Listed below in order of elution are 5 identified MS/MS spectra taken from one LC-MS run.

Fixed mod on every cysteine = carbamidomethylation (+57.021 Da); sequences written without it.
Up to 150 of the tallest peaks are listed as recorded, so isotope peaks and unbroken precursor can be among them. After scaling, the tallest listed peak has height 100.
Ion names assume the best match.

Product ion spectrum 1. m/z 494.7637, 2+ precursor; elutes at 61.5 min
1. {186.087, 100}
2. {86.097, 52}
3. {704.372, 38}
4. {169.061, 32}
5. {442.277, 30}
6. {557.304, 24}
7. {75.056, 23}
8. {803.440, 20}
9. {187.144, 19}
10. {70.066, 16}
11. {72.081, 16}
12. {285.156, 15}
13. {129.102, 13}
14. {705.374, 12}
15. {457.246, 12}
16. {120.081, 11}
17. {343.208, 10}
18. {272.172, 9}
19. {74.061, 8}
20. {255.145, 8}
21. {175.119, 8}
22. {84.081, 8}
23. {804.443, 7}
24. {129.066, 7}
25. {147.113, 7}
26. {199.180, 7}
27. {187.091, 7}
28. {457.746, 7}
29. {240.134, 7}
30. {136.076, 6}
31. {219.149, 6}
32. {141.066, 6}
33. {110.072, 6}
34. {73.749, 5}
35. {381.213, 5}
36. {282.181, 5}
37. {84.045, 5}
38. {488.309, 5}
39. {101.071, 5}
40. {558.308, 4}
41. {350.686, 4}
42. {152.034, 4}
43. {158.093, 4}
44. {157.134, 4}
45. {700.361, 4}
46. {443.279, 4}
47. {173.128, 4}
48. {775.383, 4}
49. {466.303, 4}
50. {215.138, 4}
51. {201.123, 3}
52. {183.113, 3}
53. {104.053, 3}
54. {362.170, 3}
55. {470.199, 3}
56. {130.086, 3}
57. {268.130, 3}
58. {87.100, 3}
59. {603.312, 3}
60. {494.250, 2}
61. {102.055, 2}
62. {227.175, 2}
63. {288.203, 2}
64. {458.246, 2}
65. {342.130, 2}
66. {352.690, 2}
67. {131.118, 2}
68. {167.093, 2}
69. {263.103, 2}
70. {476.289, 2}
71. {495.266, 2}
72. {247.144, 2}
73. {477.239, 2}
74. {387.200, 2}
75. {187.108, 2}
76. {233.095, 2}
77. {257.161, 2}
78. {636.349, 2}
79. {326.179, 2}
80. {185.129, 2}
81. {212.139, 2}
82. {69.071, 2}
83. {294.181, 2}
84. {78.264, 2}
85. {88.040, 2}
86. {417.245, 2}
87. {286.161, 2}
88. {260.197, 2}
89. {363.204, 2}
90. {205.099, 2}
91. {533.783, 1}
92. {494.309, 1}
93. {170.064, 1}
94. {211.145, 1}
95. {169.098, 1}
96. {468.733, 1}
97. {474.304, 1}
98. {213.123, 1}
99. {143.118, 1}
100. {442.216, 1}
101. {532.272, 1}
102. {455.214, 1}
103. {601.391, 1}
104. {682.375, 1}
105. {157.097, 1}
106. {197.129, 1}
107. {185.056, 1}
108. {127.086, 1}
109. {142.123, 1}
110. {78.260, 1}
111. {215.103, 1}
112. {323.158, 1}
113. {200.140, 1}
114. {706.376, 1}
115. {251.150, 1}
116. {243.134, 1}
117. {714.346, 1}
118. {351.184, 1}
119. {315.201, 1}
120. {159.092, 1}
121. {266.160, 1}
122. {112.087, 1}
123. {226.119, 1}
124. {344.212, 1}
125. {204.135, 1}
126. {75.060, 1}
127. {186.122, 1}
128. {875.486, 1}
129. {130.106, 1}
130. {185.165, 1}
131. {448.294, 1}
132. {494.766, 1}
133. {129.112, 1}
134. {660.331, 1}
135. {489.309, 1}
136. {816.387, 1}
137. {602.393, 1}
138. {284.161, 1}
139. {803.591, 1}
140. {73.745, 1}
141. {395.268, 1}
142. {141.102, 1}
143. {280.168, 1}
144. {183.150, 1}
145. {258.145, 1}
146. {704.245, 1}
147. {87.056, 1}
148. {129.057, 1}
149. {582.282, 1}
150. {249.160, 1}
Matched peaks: 70.066 [imm(P)] | 72.081 [imm(V)] | 84.045 [imm(Q-NH3)] | 88.040 [imm(D)] | 101.071 [imm(Q)] | 112.087 [imm(R-NH3)] | 120.081 [imm(F)] | 129.112 [imm(R)] | 141.102 [int AP-CO] | 158.093 [a2] | 169.061 [b2-NH3] | 169.098 [int AP] | 170.064 [b2-NH3 iso1] | 175.119 [y1] | 186.087 [b2] | 187.091 [b2 iso1] | 187.108 [int DV-CO] | 215.103 [int DV] | 219.149 [int VF-CO] | 247.144 [int VF] | 255.145 [y2-NH3] | 257.161 [a3] | 263.103 [int FD] | 268.130 [b3-NH3] | 272.172 [y2] | 285.156 [b3] | 286.161 [b3 iso1] | 326.179 [y3-NH3] | 343.208 [y3] | 344.212 [y3 iso1] | 352.690 [y6++] | 362.170 [int VFD] | 442.277 [y4] | 443.279 [y4 iso1] | 457.246 [y8-H2O++] | 457.746 [y8-H2O++ iso1] | 458.246 [y8-H2O++ iso2] | 494.766 [prec++] | 557.304 [y5] | 558.308 [y5 iso1] | 704.372 [y6] | 705.374 [y6 iso1] | 706.376 [y6 iso2] | 803.440 [y7] | 804.443 [y7 iso1]
Top hit: GQVFDVAPR [0.99]
Precursor error: -0.9 ppm
Observed mass: 987.513 Da

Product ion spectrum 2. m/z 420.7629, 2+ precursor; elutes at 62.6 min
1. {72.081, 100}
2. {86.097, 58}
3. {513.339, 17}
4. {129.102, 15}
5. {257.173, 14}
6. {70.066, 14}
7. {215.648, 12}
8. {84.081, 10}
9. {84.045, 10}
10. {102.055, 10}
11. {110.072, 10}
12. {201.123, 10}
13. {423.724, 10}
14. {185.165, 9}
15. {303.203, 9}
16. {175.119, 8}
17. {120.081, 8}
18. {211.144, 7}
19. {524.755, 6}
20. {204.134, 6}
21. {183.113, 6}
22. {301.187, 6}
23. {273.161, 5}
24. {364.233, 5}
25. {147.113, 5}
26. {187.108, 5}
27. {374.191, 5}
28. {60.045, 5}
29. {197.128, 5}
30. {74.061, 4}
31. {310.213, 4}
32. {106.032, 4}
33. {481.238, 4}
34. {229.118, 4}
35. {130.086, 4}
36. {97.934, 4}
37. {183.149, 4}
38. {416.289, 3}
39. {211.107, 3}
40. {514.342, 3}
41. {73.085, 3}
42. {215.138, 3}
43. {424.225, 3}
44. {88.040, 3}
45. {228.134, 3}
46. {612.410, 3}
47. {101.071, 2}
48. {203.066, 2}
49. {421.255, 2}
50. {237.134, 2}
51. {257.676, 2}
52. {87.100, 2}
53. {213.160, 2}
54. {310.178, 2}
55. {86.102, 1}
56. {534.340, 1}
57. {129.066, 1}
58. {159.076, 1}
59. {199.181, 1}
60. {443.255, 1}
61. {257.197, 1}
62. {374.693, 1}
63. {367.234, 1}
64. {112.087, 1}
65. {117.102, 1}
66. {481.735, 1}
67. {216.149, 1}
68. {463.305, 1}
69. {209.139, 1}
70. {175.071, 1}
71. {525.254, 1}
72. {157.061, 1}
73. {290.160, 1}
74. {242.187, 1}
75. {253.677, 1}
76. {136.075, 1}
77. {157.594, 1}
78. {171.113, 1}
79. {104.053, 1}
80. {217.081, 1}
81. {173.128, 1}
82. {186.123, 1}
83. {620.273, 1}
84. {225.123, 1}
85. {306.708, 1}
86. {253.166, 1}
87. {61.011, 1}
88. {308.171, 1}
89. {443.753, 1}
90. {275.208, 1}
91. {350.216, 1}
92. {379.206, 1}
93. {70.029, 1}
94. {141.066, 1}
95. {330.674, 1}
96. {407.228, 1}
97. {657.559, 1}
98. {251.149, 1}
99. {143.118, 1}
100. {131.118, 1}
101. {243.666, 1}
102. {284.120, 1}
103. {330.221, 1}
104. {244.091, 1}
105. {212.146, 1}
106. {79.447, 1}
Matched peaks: 70.066 [imm(P)] | 72.081 [imm(V)] | 73.085 [imm(V) iso1] | 84.045 [imm(E-H2O)] | 84.081 [imm(K-NH3)] | 86.097 [imm(L/I)] | 87.100 [imm(L/I) iso1] | 102.055 [a1] | 129.102 [y1-H2O] | 130.086 [y1-NH3] | 147.113 [y1] | 183.149 [int PL-CO] | 185.165 [int LV-CO] | 186.123 [y2-H2O] | 187.108 [y2-NH3] | 197.128 [int VP] | 201.123 [a2] | 204.134 [y2] | 211.107 [b2-H2O] | 211.144 [int PL] | 212.146 [int PL iso1] | 213.160 [int LV] | 229.118 [b2] | 257.173 [y5++] | 257.676 [y5++ iso1] | 303.203 [y3] | 306.708 [y6++] | 310.178 [b3-H2O] | 310.213 [int VPL] | 367.234 [int PLVG] | 407.228 [b4-H2O] | 416.289 [y4] | 513.339 [y5] | 514.342 [y5 iso1] | 612.410 [y6]
Top hit: EVVPLVGK [0.99]
Precursor error: -0.5 ppm
Observed mass: 839.511 Da

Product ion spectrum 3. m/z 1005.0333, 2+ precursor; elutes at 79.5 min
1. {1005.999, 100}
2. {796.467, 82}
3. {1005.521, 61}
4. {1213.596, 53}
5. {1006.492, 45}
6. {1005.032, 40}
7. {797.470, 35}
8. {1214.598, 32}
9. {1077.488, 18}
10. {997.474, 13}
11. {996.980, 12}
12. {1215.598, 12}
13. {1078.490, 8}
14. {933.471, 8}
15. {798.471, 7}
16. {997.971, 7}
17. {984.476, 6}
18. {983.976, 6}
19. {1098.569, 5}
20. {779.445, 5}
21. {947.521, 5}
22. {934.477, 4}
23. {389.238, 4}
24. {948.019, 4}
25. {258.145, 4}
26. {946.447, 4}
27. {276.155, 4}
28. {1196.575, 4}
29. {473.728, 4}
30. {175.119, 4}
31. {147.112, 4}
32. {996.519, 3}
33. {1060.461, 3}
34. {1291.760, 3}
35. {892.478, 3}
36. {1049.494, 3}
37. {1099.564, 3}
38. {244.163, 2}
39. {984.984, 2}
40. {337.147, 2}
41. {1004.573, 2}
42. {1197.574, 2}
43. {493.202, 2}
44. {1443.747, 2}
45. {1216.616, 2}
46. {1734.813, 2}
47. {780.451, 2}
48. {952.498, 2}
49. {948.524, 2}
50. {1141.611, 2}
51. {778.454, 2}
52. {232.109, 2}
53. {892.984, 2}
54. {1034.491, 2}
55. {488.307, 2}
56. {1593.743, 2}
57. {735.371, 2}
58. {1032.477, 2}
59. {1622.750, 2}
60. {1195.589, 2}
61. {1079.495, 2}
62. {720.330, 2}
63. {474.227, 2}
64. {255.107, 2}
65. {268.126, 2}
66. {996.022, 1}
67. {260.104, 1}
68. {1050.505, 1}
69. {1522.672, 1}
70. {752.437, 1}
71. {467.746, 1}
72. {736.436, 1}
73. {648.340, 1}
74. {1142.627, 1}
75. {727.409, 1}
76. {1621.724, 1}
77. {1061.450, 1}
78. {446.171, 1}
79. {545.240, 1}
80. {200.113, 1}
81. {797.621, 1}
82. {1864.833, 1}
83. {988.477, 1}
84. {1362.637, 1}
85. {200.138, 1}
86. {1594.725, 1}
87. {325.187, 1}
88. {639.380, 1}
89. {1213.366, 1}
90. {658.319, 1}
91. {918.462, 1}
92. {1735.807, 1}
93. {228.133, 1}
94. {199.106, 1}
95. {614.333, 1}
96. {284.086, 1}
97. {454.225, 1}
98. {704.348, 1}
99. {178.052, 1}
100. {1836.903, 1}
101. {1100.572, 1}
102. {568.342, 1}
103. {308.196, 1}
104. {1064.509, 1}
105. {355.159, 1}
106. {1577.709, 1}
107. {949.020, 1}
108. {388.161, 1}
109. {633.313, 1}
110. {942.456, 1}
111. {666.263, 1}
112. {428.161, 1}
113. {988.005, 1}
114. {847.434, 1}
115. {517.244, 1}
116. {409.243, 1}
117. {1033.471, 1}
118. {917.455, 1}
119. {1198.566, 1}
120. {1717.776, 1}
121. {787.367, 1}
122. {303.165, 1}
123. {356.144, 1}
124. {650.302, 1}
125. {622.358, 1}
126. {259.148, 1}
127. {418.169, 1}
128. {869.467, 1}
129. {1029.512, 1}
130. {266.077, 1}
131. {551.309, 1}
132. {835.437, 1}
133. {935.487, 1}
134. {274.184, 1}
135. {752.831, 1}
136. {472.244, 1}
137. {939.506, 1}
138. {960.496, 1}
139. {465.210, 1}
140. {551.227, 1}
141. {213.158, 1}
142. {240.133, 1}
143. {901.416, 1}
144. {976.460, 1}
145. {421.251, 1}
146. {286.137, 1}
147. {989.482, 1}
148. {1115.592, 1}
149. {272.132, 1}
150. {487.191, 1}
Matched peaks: 175.119 [y1] | 213.158 [int VL] | 255.107 [b2-NH3] | 272.132 [b2] | 274.184 [y2] | 308.196 [int PPI] | 409.243 [int PPIT] | 487.191 [int HSFD] | 622.358 [int PPITNV] | 633.313 [y11-NH3++] | 704.348 [b13++] | 727.409 [b7] | 778.454 [y7-H2O] | 779.445 [y7-NH3] | 780.451 [y7-NH3 iso1] | 796.467 [y7] | 797.470 [y7 iso1] | 798.471 [y7 iso2] | 847.434 [b8-NH3] | 869.467 [y16++] | 947.521 [y17++] | 948.019 [y17++ iso1] | 948.524 [y17++ iso2] | 949.020 [y17++ iso3] | 996.022 [prec-H2O++] | 996.519 [prec-NH3++] | 1005.032 [prec++] | 1098.569 [b10] | 1099.564 [b10 iso1] | 1100.572 [b10 iso2] | 1195.589 [b11-H2O] | 1196.575 [b11-NH3] | 1197.574 [b11-NH3 iso1] | 1213.596 [b11] | 1214.598 [b11 iso1] | 1215.598 [b11 iso2]
Top hit: DRGSVVLHSFDPPITNVR [0.90]
Precursor error: +1.5 ppm
Observed mass: 2008.052 Da

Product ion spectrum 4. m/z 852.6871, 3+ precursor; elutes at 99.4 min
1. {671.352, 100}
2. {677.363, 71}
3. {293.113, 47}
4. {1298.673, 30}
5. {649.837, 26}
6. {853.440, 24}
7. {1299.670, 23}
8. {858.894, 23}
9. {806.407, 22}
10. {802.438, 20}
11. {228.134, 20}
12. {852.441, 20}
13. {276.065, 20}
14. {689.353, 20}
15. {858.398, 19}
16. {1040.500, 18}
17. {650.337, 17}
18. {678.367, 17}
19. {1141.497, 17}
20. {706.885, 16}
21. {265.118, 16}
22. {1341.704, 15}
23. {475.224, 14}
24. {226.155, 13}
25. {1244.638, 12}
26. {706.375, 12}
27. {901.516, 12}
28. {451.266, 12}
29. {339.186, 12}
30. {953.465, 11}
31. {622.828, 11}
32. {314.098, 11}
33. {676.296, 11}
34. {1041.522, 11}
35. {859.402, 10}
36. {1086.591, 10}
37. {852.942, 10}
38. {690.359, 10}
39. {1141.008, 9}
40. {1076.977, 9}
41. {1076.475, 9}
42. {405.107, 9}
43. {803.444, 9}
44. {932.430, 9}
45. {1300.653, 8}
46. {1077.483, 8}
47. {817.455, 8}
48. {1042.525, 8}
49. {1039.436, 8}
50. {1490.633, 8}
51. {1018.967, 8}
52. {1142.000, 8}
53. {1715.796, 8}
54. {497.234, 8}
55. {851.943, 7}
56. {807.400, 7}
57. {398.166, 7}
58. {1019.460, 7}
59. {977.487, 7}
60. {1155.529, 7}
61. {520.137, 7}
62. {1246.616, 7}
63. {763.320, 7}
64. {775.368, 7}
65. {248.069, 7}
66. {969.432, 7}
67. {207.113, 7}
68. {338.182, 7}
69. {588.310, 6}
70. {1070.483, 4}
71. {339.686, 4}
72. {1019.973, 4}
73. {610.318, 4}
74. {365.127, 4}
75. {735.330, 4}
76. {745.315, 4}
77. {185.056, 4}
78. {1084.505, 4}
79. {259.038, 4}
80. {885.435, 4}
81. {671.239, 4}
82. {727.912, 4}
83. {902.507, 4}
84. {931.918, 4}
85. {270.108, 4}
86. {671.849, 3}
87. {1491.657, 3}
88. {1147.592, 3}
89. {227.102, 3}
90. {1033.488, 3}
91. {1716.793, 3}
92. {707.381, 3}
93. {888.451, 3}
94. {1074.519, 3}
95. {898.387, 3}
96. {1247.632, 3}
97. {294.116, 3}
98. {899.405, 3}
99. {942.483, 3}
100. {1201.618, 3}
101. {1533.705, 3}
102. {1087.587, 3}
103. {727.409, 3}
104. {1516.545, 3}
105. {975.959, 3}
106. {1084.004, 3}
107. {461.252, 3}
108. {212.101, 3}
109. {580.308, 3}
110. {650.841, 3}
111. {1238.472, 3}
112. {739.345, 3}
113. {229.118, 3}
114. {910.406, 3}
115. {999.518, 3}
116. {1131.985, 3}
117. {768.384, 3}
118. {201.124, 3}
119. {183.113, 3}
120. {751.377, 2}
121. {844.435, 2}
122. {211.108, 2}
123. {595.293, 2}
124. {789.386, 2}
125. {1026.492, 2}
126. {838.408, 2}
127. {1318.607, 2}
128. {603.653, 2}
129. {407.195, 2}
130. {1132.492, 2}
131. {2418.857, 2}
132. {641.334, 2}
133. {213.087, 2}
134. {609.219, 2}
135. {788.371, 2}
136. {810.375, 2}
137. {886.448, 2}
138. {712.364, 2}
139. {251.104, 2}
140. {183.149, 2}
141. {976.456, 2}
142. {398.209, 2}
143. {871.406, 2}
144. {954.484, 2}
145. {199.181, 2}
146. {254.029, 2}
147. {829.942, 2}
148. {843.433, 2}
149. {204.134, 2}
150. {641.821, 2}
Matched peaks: 248.069 [a2] | 276.065 [b2] | 338.182 [y2] | 339.186 [y5++] | 339.686 [y5++ iso1] | 405.107 [b3] | 451.266 [y3] | 520.137 [b4] | 580.308 [y4] | 676.296 [int PKGDYD] | 677.363 [y5] | 678.367 [y5 iso1] | 789.386 [y6-NH3] | 806.407 [y6] | 858.398 [y14++] | 858.894 [y14++ iso1] | 859.402 [y14++ iso2] | 931.918 [y15++] | 953.465 [y7] | 1018.967 [y17++] | 1019.460 [y17++ iso1] | 1040.500 [y8] | 1076.475 [y18++] | 1076.977 [y18++ iso1] | 1077.483 [y18++ iso2] | 1131.985 [y19-H2O++] | 1132.492 [y19-H2O++ iso1] | 1141.008 [y19++] | 1155.529 [y9] | 1238.472 [b11] | 1318.607 [y10] | 1490.633 [y12] | 1516.545 [b13] | 1715.796 [y14] | 1716.793 [y14 iso1]
Top hit: DCEDSSFPKGDYDSFEPELYR [0.99]
Precursor error: -1.6 ppm
Observed mass: 2555.039 Da

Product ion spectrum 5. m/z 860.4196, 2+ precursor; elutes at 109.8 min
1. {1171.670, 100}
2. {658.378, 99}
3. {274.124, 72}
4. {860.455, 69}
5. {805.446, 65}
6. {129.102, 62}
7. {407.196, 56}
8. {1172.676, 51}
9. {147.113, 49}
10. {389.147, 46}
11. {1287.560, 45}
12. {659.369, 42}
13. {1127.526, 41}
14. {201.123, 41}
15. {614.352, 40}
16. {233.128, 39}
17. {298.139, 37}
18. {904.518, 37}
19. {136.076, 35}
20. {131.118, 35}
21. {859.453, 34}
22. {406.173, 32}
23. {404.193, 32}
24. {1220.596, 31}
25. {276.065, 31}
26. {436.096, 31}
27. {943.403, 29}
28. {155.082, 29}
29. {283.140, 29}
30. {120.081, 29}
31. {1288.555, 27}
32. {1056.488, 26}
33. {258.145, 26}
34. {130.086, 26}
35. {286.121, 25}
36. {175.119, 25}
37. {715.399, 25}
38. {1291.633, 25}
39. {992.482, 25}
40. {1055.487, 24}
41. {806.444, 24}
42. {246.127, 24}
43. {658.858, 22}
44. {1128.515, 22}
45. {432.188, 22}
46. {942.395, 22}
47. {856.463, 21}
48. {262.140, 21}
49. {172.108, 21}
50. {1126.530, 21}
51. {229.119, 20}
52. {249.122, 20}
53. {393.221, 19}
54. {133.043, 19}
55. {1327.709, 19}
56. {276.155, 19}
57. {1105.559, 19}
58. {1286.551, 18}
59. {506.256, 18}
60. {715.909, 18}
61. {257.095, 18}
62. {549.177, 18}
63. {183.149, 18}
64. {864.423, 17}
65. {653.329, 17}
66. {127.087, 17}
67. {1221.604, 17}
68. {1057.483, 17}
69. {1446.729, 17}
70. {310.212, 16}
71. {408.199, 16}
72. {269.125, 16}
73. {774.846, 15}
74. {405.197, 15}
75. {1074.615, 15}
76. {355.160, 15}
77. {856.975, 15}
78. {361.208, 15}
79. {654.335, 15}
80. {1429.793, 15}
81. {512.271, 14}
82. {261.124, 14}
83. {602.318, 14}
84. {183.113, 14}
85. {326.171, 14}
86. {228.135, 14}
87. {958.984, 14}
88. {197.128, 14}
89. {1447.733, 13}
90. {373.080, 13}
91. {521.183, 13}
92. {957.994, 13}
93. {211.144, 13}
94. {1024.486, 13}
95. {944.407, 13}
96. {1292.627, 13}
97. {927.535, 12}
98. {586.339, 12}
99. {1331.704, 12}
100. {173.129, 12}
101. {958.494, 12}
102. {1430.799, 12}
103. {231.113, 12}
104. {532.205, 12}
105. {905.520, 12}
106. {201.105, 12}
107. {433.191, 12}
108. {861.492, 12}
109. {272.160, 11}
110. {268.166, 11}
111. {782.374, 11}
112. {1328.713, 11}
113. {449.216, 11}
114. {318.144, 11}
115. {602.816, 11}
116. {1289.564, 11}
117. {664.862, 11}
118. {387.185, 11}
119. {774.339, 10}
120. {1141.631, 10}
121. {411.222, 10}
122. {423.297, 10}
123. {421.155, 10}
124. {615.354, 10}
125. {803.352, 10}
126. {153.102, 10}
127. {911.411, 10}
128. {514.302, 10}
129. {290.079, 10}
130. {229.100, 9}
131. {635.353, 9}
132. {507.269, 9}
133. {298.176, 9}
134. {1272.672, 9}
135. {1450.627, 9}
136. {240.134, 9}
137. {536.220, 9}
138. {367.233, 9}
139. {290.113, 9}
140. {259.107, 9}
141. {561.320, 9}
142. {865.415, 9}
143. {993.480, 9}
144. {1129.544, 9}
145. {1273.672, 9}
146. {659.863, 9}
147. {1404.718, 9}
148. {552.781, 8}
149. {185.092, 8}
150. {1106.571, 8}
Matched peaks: 120.081 [imm(F)] | 129.102 [y1-H2O] | 130.086 [y1-NH3] | 133.043 [imm(C(cam))] | 147.113 [y1] | 246.127 [a2] | 262.140 [y2] | 268.166 [int PGL] | 274.124 [b2] | 298.176 [int PSL] | 361.208 [y3] | 367.233 [int PGLV] | 389.147 [b3] | 436.096 [int CDC] | 512.271 [int PSLVD] | 514.302 [int PGLVF] | 521.183 [a4] | 549.177 [b4] | 561.320 [y5] | 586.339 [y11++] | 658.378 [y6] | 805.446 [y7] | 806.444 [y7 iso1] | 904.518 [y8] | 905.520 [y8 iso1] | 1074.615 [y10] | 1171.670 [y11] | 1172.676 [y11 iso1] | 1331.704 [y12] | 1446.729 [y13] | 1447.733 [y13 iso1]
Top hit: LCDCPGLVFPSLVDK [0.90]
Precursor error: -7.3 ppm
Observed mass: 1718.825 Da

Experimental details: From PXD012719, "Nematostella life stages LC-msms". Taxon: Nematostella vectensis. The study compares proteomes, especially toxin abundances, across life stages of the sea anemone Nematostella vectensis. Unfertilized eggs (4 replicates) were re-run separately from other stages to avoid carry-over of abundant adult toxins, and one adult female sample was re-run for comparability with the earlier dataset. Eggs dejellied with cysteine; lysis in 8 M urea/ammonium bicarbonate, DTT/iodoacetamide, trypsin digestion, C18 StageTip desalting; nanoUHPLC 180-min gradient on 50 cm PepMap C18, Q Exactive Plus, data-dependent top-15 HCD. Proteins were proteolysed with trypsin. Fragmented using HCD.